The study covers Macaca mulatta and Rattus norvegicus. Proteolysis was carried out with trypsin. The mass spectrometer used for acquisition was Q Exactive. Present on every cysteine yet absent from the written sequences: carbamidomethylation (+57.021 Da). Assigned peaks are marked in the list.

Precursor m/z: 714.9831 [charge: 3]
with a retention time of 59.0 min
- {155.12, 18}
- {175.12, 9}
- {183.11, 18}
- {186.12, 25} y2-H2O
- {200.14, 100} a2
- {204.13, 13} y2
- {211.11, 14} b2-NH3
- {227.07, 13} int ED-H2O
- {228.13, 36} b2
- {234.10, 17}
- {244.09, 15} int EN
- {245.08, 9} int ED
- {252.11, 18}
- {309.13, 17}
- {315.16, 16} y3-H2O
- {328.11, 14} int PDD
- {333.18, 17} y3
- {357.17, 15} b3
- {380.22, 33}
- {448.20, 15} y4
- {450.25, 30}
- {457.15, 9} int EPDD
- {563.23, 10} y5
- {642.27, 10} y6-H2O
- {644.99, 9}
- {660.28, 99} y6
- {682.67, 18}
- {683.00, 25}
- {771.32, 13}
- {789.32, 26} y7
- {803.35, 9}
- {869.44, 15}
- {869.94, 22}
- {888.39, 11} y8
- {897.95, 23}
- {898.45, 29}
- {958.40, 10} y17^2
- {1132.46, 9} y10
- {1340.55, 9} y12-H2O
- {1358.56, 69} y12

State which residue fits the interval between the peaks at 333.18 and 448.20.
The two peaks differ by 115.02; this matches aspartate (D), residue mass 115.03.

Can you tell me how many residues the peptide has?
19 residues long.

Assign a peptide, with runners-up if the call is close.
NLENEGKPEDEVEPDDEGK
Chance of being right: 99%

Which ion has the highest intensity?
m/z 200.14 = a2; the first 2 residues (NL), charge 1+, minus CO.

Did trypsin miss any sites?
No, none.

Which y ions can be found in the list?
y2, y3, y4, y5, y6, y7, y8, y10, y12 and y17.

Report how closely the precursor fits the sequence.
Calc. m/z 714.9818, error +1.8 ppm.